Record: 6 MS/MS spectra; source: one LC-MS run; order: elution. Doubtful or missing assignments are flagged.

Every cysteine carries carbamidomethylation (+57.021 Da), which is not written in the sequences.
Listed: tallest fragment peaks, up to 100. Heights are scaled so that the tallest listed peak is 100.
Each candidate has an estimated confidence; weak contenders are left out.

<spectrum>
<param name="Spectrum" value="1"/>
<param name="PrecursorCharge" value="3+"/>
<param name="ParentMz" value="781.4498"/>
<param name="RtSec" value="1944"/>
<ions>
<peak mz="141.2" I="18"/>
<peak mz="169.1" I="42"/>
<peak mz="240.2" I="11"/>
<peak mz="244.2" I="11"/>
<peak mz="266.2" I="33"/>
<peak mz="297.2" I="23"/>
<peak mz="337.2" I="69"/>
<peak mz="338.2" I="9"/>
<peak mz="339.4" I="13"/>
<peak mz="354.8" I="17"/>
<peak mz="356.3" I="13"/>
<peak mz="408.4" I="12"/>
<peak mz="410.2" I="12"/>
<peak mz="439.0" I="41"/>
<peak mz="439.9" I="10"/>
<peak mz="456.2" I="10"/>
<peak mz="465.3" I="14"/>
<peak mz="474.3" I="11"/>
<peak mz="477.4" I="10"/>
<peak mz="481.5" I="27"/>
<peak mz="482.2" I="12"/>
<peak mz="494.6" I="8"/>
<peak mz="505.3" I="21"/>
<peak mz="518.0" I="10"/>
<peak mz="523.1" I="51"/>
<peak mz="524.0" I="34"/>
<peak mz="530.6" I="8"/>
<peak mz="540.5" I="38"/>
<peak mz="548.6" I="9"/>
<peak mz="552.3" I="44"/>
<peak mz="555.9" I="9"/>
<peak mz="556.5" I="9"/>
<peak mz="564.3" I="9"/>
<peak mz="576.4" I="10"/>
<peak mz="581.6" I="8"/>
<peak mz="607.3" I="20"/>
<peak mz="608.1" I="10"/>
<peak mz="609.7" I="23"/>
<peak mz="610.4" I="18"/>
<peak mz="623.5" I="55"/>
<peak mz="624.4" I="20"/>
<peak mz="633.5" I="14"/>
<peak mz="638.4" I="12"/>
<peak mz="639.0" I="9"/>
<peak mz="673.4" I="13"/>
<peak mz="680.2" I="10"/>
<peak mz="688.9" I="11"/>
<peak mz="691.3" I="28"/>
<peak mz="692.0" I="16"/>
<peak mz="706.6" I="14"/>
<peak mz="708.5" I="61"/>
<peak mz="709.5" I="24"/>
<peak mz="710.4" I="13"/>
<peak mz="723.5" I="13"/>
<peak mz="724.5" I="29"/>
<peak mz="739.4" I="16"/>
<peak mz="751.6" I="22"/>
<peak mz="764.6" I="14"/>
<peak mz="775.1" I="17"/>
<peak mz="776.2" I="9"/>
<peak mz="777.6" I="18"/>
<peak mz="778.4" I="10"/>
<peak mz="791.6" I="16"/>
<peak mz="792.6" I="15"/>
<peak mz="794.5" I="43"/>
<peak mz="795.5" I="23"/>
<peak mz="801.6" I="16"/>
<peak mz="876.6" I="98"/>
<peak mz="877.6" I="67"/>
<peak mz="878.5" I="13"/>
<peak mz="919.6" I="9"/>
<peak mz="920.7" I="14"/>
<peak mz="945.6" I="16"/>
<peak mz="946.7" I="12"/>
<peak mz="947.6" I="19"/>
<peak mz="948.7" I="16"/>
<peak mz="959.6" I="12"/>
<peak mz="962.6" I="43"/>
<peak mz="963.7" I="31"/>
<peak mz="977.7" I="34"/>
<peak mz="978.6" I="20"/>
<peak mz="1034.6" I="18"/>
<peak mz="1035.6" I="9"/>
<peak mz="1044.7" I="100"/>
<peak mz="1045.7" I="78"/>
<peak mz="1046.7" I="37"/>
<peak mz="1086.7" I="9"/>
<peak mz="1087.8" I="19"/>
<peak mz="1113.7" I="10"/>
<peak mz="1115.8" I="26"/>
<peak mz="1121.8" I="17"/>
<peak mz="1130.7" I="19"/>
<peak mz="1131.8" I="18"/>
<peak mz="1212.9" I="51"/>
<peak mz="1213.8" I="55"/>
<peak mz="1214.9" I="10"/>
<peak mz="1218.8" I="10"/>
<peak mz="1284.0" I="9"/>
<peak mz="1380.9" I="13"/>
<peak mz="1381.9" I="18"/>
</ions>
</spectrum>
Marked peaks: 244.2 (y(2)); 354.8 (y(7) 2+); 439.0 (y(9) 2+); 523.1 (y(11) 2+); 530.6 (b(12) 2+); 540.5 (y(5)); 691.3 (y(15) 2+); 708.5 (y(7)); 709.5 (y(7) 13C); 723.5 (b(8)); 775.1 (y(17) 2+); 794.5 (b(9)); 795.5 (b(9) 13C); 876.6 (y(9)); 877.6 (y(9) 13C); 945.6 (b(11)-NH3); 946.7 (b(11)-NH3 13C); 947.6 (y(10)); 962.6 (b(11)); 963.7 (b(11) 13C); 1044.7 (y(11)); 1045.7 (y(11) 13C); 1115.8 (y(12)); 1130.7 (b(13)); 1212.9 (y(13)); 1284.0 (y(14)); 1380.9 (y(15))
Proposed peptide: (carb)-KPVAAAAAAPAPAPAPAPAPAPAKPK
ID confidence: doubtful
Measured neutral mass: 2341.328 Da

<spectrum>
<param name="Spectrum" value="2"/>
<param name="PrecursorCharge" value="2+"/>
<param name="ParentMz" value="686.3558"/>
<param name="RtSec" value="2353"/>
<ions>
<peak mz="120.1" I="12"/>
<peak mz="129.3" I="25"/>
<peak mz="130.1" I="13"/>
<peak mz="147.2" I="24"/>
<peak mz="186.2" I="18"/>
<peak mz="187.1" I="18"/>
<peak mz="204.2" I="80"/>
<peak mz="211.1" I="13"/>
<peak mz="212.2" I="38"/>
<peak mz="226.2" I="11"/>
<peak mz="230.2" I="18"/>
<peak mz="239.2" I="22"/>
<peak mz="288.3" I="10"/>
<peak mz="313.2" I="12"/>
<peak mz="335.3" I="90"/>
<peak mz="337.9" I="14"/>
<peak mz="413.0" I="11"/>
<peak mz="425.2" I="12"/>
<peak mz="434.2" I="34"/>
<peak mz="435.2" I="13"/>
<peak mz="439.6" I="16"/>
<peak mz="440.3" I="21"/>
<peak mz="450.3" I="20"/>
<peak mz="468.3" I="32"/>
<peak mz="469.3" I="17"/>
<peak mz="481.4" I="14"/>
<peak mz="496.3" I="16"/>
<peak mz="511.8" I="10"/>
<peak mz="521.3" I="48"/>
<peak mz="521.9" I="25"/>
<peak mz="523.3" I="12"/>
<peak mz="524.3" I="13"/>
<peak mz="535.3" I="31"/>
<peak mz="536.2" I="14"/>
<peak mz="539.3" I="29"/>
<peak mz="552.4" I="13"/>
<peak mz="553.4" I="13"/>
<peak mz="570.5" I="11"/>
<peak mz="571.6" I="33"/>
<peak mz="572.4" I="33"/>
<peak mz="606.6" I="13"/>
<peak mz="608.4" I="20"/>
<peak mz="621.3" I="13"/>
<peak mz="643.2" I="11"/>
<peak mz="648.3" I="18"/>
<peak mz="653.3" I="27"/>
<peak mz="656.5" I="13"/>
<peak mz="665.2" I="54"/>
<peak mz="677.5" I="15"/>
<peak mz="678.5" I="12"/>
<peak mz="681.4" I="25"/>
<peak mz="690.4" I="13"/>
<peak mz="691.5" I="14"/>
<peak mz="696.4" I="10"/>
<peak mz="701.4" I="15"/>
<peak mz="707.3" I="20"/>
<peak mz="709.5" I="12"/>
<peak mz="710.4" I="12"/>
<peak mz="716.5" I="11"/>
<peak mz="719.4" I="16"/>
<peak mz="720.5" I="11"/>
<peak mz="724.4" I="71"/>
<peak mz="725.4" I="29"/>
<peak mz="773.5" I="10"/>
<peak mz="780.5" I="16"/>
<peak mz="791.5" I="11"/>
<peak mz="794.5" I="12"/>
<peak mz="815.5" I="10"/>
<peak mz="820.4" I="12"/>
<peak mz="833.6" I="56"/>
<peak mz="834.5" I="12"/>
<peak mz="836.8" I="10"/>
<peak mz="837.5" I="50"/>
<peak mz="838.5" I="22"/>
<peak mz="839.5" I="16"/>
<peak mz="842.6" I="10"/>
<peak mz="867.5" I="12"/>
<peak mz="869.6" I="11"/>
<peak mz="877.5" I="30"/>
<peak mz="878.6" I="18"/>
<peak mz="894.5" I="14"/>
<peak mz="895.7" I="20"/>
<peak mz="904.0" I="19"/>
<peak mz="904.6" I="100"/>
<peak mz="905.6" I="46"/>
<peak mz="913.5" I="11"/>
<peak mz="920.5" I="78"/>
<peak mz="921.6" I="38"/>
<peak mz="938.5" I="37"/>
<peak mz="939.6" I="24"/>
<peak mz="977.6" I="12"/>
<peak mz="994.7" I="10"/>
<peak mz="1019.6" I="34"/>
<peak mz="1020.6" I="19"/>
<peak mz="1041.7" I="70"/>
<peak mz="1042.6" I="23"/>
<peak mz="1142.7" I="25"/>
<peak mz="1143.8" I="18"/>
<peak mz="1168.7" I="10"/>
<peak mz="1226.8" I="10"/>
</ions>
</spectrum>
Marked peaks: 147.2 (y(1)); 186.2 (y(2)-H2O); 204.2 (y(2)); 212.2 (b(2)-H2O); 230.2 (b(2)); 313.2 (b(3)-H2O); 335.3 (y(3)); 434.2 (y(4)); 435.2 (y(4) 13C); 440.3 (a(4)); 450.3 (b(4)-H2O); 468.3 (b(4)); 521.3 (b(5)-H2O or y(10) 2+); 535.3 (y(5)); 536.2 (y(5) 13C); 539.3 (b(5)); 648.3 (y(6)); 653.3 (b(6)); 677.5 (precursor-H2O 2+); 701.4 (y(7)-H2O); 707.3 (b(7)-NH3); 719.4 (y(7)); 724.4 (b(7)); 725.4 (b(7) 13C); 815.5 (y(8)-H2O); 820.4 (b(8)-NH3); 833.6 (y(8)); 834.5 (y(8) 13C); 837.5 (b(8)); 838.5 (b(8) 13C); 904.6 (y(9)); 905.6 (y(9) 13C); 920.5 (b(9)-H2O); 921.6 (b(9)-H2O 13C); 938.5 (b(9)); 939.6 (b(9) 13C); 1019.6 (b(10)-H2O); 1041.7 (y(10)); 1042.6 (y(10) 13C); 1142.7 (y(11)); 1143.8 (y(11) 13C); 1168.7 (b(11))
Proposed peptide: (carb)-SVTHANALTVMGK
ID confidence: fairly confident
Monoisotopic mass: 1370.6976 Da; Measured neutral mass: 1370.697 Da

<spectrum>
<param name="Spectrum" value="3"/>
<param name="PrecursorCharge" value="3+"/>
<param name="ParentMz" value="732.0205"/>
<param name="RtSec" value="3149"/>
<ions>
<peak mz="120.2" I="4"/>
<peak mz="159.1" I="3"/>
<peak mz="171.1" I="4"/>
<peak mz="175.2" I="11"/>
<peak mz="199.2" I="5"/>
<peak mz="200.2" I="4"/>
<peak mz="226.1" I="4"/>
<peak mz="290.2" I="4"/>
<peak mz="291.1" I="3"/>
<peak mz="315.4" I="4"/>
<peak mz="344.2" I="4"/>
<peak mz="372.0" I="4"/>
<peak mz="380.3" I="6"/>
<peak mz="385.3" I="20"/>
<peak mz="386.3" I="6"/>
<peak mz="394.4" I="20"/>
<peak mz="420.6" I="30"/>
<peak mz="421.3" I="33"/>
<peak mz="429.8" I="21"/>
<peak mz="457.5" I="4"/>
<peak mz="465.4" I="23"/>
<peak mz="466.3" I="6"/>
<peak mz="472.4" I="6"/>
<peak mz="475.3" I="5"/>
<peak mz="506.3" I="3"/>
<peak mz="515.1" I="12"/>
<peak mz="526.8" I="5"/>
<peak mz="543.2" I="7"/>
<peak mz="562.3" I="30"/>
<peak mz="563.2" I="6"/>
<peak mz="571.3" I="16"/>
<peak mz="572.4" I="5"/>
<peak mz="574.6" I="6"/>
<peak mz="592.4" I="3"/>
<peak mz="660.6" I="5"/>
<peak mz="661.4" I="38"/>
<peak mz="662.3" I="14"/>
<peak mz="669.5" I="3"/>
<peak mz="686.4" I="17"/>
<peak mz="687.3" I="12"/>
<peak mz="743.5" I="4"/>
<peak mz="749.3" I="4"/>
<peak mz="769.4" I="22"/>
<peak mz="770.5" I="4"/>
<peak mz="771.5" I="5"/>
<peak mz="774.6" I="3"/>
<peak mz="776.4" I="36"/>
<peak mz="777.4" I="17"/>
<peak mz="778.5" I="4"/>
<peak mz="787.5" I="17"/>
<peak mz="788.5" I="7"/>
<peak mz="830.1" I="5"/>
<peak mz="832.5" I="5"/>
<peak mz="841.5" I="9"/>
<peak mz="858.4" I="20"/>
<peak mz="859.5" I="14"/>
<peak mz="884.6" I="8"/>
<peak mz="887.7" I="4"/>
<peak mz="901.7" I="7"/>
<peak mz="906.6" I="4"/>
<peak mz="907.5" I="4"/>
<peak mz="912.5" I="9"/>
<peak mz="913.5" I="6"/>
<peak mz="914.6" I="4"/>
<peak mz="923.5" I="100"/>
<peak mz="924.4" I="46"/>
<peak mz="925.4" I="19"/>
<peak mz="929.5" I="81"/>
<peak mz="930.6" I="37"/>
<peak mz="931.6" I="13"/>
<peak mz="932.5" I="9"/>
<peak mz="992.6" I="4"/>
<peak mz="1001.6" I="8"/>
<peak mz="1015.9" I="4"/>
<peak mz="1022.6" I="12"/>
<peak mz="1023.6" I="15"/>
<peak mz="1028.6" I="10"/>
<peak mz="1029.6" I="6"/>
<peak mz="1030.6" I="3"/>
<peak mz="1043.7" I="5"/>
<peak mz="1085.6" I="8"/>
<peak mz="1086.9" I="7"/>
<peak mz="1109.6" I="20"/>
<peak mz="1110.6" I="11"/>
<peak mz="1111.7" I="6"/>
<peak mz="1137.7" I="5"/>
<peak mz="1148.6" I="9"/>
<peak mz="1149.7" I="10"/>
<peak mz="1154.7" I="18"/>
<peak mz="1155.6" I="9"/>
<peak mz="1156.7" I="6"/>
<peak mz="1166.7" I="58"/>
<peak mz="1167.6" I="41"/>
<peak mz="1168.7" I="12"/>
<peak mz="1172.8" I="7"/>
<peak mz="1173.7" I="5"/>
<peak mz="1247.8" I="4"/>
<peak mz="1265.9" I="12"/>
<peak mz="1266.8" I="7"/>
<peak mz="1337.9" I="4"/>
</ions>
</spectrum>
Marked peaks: 120.2 (immonium F); 175.2 (y(1)); 290.2 (y(2)); 394.4 (b(8) 2+); 429.8 (b(9) 2+); 465.4 (b(10) 2+); 472.4 (b(5)); 475.3 (y(4)); 515.1 (b(11) 2+); 562.3 (y(5)); 563.2 (y(5) 13C); 571.3 (b(6)); 572.4 (b(6) 13C); 661.4 (y(6)); 662.3 (y(6) 13C); 686.4 (b(7)); 769.4 (b(8)-H2O); 776.4 (y(7)); 777.4 (y(7) 13C); 787.5 (b(8)); 788.5 (b(8) 13C); 841.5 (b(9)-NH3); 858.4 (b(9)); 859.5 (b(9) 13C); 912.5 (b(10)-NH3); 913.5 (b(10)-NH3 13C); 923.5 (y(8)); 924.4 (y(8) 13C); 929.5 (b(10)); 930.6 (b(10) 13C); 1022.6 (y(9)); 1028.6 (b(11)); 1029.6 (b(11) 13C); 1085.6 (b(12)); 1109.6 (y(10)); 1110.6 (y(10) 13C); 1148.6 (y(11)-H2O); 1166.7 (y(11)); 1167.6 (y(11) 13C); 1172.8 (b(13)); 1173.7 (b(13) 13C)
Proposed peptide: (carb)-RGTGGVDTAAVGSVFDVSNADR
ID confidence: tentative
Measured neutral mass: 2193.040 Da

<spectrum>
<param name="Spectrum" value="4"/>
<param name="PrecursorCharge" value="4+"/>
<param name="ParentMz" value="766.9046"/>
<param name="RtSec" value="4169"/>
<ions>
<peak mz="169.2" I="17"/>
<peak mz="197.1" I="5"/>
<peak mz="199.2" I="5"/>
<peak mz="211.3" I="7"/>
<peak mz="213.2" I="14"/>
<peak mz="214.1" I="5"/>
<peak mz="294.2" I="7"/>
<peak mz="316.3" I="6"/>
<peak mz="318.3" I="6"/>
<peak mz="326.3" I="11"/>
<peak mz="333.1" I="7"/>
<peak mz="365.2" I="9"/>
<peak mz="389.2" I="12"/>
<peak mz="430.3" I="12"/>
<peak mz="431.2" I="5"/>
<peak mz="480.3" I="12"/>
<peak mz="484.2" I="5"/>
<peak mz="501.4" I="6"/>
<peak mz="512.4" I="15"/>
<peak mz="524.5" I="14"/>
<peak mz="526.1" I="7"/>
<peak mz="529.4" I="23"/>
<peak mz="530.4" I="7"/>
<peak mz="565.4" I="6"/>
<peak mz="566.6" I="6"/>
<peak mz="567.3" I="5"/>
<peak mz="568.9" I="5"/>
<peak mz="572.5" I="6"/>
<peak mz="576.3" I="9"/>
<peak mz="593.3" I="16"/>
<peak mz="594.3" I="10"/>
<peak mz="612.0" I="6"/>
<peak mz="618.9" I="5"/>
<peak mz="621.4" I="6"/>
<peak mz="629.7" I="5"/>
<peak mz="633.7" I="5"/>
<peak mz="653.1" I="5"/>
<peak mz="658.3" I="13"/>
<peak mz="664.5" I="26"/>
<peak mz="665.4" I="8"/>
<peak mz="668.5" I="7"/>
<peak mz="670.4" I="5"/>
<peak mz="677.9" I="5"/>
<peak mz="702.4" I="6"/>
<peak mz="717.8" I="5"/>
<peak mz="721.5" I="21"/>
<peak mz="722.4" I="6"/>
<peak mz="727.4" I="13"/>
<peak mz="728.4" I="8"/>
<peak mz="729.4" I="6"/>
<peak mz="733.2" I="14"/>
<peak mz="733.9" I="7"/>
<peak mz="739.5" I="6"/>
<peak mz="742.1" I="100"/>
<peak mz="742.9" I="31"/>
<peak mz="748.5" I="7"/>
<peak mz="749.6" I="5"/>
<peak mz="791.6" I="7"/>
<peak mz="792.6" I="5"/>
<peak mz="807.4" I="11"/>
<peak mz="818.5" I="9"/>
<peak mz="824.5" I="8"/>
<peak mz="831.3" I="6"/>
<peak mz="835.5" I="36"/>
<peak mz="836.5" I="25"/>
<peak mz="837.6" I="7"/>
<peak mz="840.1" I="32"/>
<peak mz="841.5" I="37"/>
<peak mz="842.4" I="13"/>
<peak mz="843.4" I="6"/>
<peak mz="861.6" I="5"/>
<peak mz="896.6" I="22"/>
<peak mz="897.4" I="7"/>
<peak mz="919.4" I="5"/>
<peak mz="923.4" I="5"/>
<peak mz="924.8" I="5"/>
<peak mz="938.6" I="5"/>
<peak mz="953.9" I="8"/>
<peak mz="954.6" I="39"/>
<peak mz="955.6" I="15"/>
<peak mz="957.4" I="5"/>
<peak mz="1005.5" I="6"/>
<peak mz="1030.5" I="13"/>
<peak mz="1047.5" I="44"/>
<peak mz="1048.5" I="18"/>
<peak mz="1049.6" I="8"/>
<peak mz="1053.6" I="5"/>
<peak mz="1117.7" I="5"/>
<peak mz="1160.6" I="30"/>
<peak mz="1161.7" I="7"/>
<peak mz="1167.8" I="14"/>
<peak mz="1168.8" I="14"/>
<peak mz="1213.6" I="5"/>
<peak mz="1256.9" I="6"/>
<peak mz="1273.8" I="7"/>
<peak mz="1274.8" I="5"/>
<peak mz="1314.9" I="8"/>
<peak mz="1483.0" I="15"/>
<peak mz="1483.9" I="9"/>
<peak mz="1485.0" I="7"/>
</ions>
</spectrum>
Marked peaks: 294.2 (b(2)); 318.3 (y(3)); 365.2 (b(3)); 389.2 (y(4)); 480.3 (b(4)); 524.5 (b(10) 2+); 565.4 (a(5)); 593.3 (b(5)); 664.5 (b(6)); 665.4 (b(6) 13C); 670.4 (y(7)); 721.5 (b(7)); 722.4 (b(7) 13C); 727.4 (y(8)); 742.1 (y(15) 2+); 791.6 (y(16) 2+); 835.5 (b(8)); 836.5 (b(8) 13C); 840.1 (y(17) 2+); 841.5 (y(9)); 842.4 (y(9) 13C); 896.6 (y(18) 2+); 954.6 (y(10)); 955.6 (y(10) 13C); 1030.5 (b(10)-NH3); 1047.5 (b(10)); 1048.5 (b(10) 13C); 1053.6 (y(11)); 1160.6 (b(11)); 1161.7 (b(11) 13C); 1167.8 (y(12)); 1273.8 (b(12)); 1274.8 (b(12) 13C); 1314.9 (y(13))
Proposed peptide: (carb)-HIADLAGNPDLILPVPAFNVINGGSHAGNK
ID confidence: leaning
Measured neutral mass: 3063.589 Da

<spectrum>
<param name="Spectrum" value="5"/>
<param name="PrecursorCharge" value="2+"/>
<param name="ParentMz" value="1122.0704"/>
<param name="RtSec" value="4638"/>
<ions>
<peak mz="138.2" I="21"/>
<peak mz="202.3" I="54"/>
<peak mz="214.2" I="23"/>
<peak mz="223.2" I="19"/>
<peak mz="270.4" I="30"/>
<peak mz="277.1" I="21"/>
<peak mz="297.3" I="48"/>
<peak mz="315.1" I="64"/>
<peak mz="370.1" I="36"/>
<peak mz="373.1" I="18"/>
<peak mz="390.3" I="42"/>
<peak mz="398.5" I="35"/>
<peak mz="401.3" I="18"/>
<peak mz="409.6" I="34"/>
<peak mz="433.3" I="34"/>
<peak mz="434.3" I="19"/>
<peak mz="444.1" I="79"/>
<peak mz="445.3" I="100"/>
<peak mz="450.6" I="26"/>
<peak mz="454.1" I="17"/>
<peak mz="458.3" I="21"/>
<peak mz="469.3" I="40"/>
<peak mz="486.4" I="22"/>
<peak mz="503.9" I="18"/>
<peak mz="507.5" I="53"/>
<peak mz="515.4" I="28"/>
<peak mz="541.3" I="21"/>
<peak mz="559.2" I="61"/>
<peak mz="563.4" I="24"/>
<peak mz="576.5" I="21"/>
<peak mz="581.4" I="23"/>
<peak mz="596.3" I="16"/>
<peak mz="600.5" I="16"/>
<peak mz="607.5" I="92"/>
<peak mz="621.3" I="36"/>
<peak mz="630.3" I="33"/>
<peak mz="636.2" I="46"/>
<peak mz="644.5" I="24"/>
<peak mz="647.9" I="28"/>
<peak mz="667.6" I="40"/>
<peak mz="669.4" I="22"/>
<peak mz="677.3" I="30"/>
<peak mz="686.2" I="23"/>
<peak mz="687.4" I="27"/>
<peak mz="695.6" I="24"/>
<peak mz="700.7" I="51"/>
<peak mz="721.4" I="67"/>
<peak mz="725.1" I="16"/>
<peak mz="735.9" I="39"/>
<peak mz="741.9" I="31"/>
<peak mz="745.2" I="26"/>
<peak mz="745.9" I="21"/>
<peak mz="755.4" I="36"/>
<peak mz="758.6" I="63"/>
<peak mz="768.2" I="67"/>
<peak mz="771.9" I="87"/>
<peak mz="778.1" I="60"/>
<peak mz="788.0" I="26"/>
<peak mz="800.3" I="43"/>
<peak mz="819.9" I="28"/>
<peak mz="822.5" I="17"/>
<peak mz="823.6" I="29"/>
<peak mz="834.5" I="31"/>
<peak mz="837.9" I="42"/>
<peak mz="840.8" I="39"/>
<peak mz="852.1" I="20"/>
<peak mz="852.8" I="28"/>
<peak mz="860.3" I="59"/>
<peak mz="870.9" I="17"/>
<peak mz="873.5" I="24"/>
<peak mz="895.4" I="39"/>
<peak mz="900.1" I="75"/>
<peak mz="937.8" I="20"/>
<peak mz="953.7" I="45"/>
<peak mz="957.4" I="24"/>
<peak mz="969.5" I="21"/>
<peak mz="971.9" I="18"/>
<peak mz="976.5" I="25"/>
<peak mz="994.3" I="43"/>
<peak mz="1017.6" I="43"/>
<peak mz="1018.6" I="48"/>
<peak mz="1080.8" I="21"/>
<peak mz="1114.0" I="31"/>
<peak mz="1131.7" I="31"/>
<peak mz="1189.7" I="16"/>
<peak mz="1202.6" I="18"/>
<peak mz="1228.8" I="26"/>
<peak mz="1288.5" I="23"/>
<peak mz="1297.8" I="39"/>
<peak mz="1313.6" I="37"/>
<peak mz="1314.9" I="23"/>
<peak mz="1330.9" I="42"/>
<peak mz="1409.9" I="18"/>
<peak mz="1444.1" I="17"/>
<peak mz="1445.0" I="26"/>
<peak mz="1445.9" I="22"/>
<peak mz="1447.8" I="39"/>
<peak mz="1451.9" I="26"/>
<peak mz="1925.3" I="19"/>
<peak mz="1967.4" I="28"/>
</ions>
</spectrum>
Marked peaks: 202.3 (b(2)); 315.1 (b(3)); 444.1 (b(4)); 541.3 (b(5)-H2O); 559.2 (b(5)); 607.5 (y(6)); 669.4 (b(6)-H2O); 687.4 (b(6)); 800.3 (b(7)); 895.4 (b(8)-H2O); 1017.6 (y(10)); 1131.7 (y(11)); 1202.6 (y(12)); 1330.9 (y(13))
Proposed peptide: (carb)-GTLEDQIIQANPALEAFGNAK
ID confidence: fairly confident
Monoisotopic mass: 2242.1230 Da; Measured neutral mass: 2242.126 Da

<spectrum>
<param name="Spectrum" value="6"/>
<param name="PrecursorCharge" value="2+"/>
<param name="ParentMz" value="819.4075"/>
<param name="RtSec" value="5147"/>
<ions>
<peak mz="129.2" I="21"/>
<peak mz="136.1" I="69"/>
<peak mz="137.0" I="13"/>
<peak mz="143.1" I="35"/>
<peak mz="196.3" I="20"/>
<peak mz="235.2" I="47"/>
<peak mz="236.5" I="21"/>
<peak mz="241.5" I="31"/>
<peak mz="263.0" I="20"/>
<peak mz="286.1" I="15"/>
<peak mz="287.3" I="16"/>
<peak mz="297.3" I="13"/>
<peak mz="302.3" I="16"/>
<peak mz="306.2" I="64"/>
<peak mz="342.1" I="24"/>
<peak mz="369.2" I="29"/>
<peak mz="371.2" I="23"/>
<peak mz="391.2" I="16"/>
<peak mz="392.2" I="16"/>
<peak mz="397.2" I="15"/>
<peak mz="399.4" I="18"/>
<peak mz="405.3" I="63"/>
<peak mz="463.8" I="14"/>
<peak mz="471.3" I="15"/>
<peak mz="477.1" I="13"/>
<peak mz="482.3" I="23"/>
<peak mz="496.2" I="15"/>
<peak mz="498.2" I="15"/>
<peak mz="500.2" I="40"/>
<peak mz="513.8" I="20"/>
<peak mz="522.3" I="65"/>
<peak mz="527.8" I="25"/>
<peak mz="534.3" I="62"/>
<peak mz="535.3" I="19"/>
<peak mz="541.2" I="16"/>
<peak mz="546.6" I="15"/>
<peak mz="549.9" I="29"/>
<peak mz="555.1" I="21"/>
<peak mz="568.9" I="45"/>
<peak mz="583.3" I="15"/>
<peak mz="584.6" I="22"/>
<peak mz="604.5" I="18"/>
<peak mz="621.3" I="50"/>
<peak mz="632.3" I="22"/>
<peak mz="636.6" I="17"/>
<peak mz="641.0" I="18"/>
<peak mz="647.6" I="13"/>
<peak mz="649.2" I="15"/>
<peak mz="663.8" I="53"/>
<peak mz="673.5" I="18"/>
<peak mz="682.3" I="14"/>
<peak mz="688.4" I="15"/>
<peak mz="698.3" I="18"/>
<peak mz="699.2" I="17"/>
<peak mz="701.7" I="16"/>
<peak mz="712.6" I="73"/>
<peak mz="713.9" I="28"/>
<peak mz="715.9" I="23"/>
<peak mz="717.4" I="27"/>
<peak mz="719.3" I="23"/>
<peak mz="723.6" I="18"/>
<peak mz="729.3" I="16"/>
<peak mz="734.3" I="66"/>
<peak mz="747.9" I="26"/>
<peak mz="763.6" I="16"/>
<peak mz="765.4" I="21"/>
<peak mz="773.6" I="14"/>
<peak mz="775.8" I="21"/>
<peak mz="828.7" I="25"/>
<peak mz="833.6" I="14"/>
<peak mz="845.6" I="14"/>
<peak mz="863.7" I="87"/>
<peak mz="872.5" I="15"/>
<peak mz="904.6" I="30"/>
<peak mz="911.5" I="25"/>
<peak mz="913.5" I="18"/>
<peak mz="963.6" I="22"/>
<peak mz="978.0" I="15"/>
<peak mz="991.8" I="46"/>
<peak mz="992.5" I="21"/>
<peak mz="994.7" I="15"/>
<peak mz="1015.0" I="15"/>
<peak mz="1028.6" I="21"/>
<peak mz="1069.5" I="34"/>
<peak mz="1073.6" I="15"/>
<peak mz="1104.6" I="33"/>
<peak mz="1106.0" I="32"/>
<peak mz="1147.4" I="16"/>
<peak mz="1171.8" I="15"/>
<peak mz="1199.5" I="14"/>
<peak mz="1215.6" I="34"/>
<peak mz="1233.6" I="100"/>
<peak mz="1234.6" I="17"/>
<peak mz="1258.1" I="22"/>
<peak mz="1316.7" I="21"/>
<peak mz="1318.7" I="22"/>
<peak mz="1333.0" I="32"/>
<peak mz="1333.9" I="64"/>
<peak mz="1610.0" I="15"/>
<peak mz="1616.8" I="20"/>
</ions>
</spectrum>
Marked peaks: 129.2 (y(1)-H2O); 136.1 (immonium Y); 143.1 (b(1)); 306.2 (b(2)); 391.2 (y(3)); 405.3 (b(3)); 522.3 (y(4)); 534.3 (b(4)); 535.3 (b(4) 13C); 621.3 (y(5)); 717.4 (y(6)-NH3); 734.3 (y(6)); 904.6 (b(7)); 1104.6 (y(9)); 1233.6 (y(10)); 1234.6 (y(10) 13C)
Proposed peptide: (carb)-VYVELQELVMDEK
ID confidence: fairly confident
Monoisotopic mass: 1636.8018 Da; Measured neutral mass: 1636.800 Da

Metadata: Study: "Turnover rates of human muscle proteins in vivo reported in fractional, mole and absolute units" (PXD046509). The sample under study is from Homo sapiens. Muscle homogenised in Triton buffer, soluble fraction FASP trypsin digested, spiked with yeast ADH1; nanoLC C18 90 min gradient, data-dependent HCD MS/MS on Orbitrap Fusion. Sample details: material: vastus lateralis muscle; clinical group: healthy, physically active; treatment: daily deuterium oxide (D2O) intake; time: day 8 of D2O intake. Protein cleavage by trypsin. Spectra from Q Exactive HF, fragmentation method HCD. Fragment m/z values are accurate only to about 0.5.